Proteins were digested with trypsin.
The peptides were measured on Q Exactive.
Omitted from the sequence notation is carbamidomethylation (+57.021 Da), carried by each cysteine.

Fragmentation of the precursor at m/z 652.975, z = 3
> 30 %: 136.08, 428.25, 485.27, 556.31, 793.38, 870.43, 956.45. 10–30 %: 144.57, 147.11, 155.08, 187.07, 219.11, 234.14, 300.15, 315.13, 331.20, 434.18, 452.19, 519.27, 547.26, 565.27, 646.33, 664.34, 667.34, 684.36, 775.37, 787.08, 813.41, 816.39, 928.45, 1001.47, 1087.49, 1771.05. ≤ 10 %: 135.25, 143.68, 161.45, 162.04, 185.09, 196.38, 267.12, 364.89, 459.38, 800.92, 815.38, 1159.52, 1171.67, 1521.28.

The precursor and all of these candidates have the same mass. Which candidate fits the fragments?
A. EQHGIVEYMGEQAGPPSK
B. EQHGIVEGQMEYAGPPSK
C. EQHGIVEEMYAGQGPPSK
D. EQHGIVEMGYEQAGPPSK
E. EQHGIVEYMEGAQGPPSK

The answer is A. Matched b and y fragment ions: 16 for A, 10 for B, 9 for C, 12 for D and 14 for E.

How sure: 0.99
What each peak is: 136.08: imm. Y, 147.11: y1, 155.08: GP internal, 185.09: PS internal, 187.07: GE internal, 234.14: y2, 315.13: GEQ internal, 331.20: y3, 428.25: y4, 434.18: b4-H2O, 452.19: b4, 485.27: y5, 547.26: b5-H2O, 556.31: y6, 565.27: b5, 646.33: b6-H2O, 664.34: b6, 667.34: y7-NH3, 684.36: y7, 775.37: b7-H2O, 793.38: b7, 813.41: y8, 870.43: y9, 928.45: a8, 956.45: b8, 1001.47: y10, 1087.49: b9